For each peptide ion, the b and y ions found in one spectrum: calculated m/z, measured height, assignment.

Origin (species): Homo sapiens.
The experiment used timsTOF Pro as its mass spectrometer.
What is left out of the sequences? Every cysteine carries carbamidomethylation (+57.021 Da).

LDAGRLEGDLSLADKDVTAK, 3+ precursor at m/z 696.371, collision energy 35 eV
229.118 ... 21 b2;
424.230 ... 100 y8++;
464.230 ... 37 b9++;
480.772 ... 29 y9++;
524.288 ... 21 y10++;
533.293 ... 27 y5;
580.830 ... 20 y11++;
661.388 ... 45 y6;
776.415 ... 67 y7;
847.452 ... 38 y8;
894.479 ... 9 y17++;
927.453 ... 38 b9;
960.536 ... 9 y9;
1040.537 ... 20 b10;
1047.568 ... 35 y10;
1127.569 ... 29 b11

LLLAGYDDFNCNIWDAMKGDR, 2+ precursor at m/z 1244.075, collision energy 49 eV
347.167 ... 77 y3;
475.262 ... 15 y4;
606.303 ... 14 y5;
631.381 ... 56 b6;
677.340 ... 100 y6;
1205.573 ... 33 y10

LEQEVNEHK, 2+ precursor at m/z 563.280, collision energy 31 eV
243.134 ... 10 b2;
284.172 ... 44 y2;
371.193 ... 100 b3;
413.214 ... 36 y3;
500.235 ... 53 b4;
527.257 ... 71 y4;
626.326 ... 84 y5;
755.368 ... 76 y6;
883.427 ... 25 y7;
1012.469 ... 23 y8

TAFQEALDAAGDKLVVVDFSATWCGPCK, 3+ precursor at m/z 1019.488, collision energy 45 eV
307.143 ... 44 y2;
320.160 ... 39 b3;
404.196 ... 63 y3;
448.219 ... 47 b4;
461.218 ... 95 y4;
490.210 ... 30 y8++;
533.726 ... 24 y9++;
577.262 ... 86 b5;
607.260 ... 54 y10++;
621.248 ... 93 y5;
648.299 ... 52 b6;
659.817 ... 72 b13++;
664.774 ... 34 y11++;
714.308 ... 33 y12++;
716.359 ... 91 b14++;
761.383 ... 77 b7;
763.842 ... 25 y13++;
765.894 ... 64 b15++;
807.328 ... 90 y6;
815.428 ... 36 b16++;
864.962 ... 39 b17++;
876.410 ... 43 b8;
908.375 ... 55 y7;
922.475 ... 54 b18++;
933.966 ... 22 y16++;
947.447 ... 59 b9;
979.412 ... 74 y8;
991.479 ... 36 y17++;
996.010 ... 23 b19++;
1018.484 ... 33 b10;
1019.990 ... 29 y18++;
1039.526 ... 23 b20++;
1055.508 ... 29 y19++;
1066.444 ... 100 y9;
1075.044 ... 22 b21++;
1091.027 ... 37 y20++;
1125.568 ... 22 b22++;
1148.541 ... 47 y21++;
1190.532 ... 45 b12;
1205.083 ... 28 y22++;
1213.513 ... 16 y10;
1218.608 ... 17 b23++;
1240.601 ... 13 y23++;
1305.122 ... 31 y24++;
1318.627 ... 6 b13;
1327.134 ... 22 b25++;
1328.540 ... 44 y11;
1369.152 ... 39 y25++;
1427.608 ... 7 y12;
1431.711 ... 14 b14;
1442.686 ... 14 y26++;
1526.677 ... 22 y13;
1530.780 ... 25 b15;
1625.745 ... 6 y14

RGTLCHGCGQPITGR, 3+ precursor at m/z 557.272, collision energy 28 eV
315.178 ... 42 b3;
333.188 ... 20 y3;
363.179 ... 56 b6++;
428.262 ... 49 b4;
446.272 ... 50 y4;
471.705 ... 100 b8++;
541.762 ... 48 y10++;
543.325 ... 48 y5;
564.245 ... 44 b10++;
588.292 ... 48 b5;
671.383 ... 51 y6;
678.319 ... 27 y12++;
719.838 ... 22 b13++;
725.351 ... 30 b6;
728.405 ... 68 y7;
782.373 ... 44 b7;
888.436 ... 22 y8;
945.457 ... 79 y9

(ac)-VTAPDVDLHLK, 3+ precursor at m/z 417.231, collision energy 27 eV
260.197 ... 74 y2;
397.256 ... 100 y3;
468.761 ... 60 y8++;
510.340 ... 65 y4;
552.290 ... 38 b10++;
625.367 ... 94 y5;
724.435 ... 51 y6;
740.346 ... 13 b7;
839.462 ... 72 y7;
936.515 ... 27 y8

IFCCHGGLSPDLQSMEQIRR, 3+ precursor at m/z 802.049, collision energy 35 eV
261.160 ... 72 b2;
331.220 ... 39 y2;
421.190 ... 21 b3;
444.304 ... 58 y3;
460.243 ... 49 y7++;
524.272 ... 45 y8++;
580.814 ... 100 y9++;
581.221 ... 21 b4;
686.854 ... 38 y11++;
718.280 ... 19 b5;
730.370 ... 17 y12++;
775.301 ... 8 b6;
786.850 ... 39 b14++;
786.912 ... 45 y13++;
815.422 ... 41 y14++;
832.323 ... 53 b7;
832.446 ... 52 y6;
843.933 ... 44 y15++;
912.463 ... 41 y16++;
919.478 ... 36 y7;
945.407 ... 16 b8;
992.478 ... 39 y17++;
1032.439 ... 18 b9;
1072.493 ... 20 y18++;
1115.514 ... 32 b19++;
1146.028 ... 23 y19++;
1160.620 ... 15 y9;
1244.519 ... 15 b11

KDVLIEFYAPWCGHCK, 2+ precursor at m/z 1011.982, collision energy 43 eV
244.129 ... 52 b2;
307.143 ... 44 y2;
343.198 ... 100 b3;
444.202 ... 59 y3;
456.282 ... 65 b4;
501.224 ... 47 y4;
569.366 ... 92 b5;
661.254 ... 48 y5;
698.408 ... 39 b6;
845.477 ... 65 b7;
847.334 ... 21 y6;
944.387 ... 49 y7;
1008.540 ... 39 b8;
1015.424 ... 19 y8;
1079.577 ... 72 b9;
1178.487 ... 34 y9;
1325.555 ... 9 y10;
1454.598 ... 18 y11;
1567.682 ... 37 y12

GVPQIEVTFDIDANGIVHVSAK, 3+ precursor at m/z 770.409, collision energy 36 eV
218.150 ... 43 y2;
305.182 ... 22 y3;
320.692 ... 52 y6++;
382.208 ... 13 b4;
404.250 ... 13 y4;
405.745 ... 26 y8++;
462.767 ... 40 y9++;
495.293 ... 24 b5;
498.285 ... 7 y10++;
541.309 ... 32 y5;
555.799 ... 20 y11++;
612.341 ... 34 y12++;
624.335 ... 5 b6;
640.378 ... 37 y6;
669.854 ... 46 y13++;
743.388 ... 5 y14++;
753.462 ... 5 y7;
793.912 ... 32 y15++;
810.483 ... 33 y8;
843.446 ... 22 y16++;
907.968 ... 13 y17++;
924.526 ... 15 y9;
953.489 ... 19 b18++;
964.510 ... 100 y18++;
995.563 ... 7 y10;
1028.539 ... 28 y19++;
1077.066 ... 15 y20++;
1110.590 ... 25 y11;
1223.674 ... 12 y12;
1338.701 ... 15 y13

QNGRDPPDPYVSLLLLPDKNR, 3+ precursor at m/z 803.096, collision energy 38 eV
440.699 ... 41 b8++;
489.225 ... 93 b9++;
532.284 ... 15 y4;
570.757 ... 49 b10++;
571.258 ... 100 b5;
584.856 ... 62 y10++;
620.291 ... 49 b11++;
629.337 ... 92 y5;
663.807 ... 18 b12++;
668.311 ... 16 b6;
742.421 ... 48 y6;
776.891 ... 96 b14++;
855.505 ... 66 y7;
880.391 ... 81 b8;
968.589 ... 70 y8;
1081.673 ... 34 y9;
1140.111 ... 79 y20++;
1168.705 ... 30 y10

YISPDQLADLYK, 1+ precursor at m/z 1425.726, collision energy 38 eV
704.325 ... 100 b6;
722.408 ... 83 y6;
850.467 ... 41 y7;
1003.473 ... 63 b9;
1062.547 ... 44 y9;
1116.557 ... 43 b10;
1262.663 ... 94 y11;
1279.620 ... 41 b11

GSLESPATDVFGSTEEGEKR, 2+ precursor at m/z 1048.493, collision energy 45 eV
303.214 ... 93 y2;
387.187 ... 35 b4;
474.219 ... 68 b5;
489.278 ... 100 y4;
571.272 ... 36 b6;
618.321 ... 60 y5;
642.309 ... 19 b7;
743.357 ... 17 b8;
747.363 ... 36 y6;
848.411 ... 14 y7;
858.384 ... 49 b9;
935.443 ... 14 y8;
957.452 ... 43 b10;
992.464 ... 46 y9;
1139.533 ... 31 y10;
1238.601 ... 31 y11;
1353.628 ... 69 y12;
1454.676 ... 68 y13

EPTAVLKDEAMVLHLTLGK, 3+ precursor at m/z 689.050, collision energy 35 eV
227.103 ... 57 b2;
328.150 ... 33 b3;
391.250 ... 86 y7++;
399.187 ... 58 b4;
418.266 ... 37 y4;
498.256 ... 66 b5;
506.305 ... 82 y9++;
531.350 ... 37 y5;
541.823 ... 58 y10++;
593.295 ... 14 b11++;
663.858 ... 53 y12++;
668.409 ... 14 y6;
727.905 ... 67 y13++;
767.900 ... 71 b14++;
781.493 ... 58 y7;
784.447 ... 100 y14++;
833.982 ... 50 y15++;
869.500 ... 51 y16++;
880.561 ... 29 y8;
920.024 ... 70 y17++;
960.019 ... 55 b18++;
968.550 ... 53 y18++;
983.504 ... 17 b9;
1011.602 ... 29 y9;
1054.542 ... 51 b10;
1185.582 ... 55 b11;
1284.650 ... 16 b12;
1326.709 ... 32 y12

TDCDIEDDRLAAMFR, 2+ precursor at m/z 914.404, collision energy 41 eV
492.139 ... 15 b4;
595.302 ... 73 y5;
605.224 ... 85 b5;
734.266 ... 100 b6;
849.293 ... 73 b7;
964.320 ... 66 b8;
979.514 ... 49 y8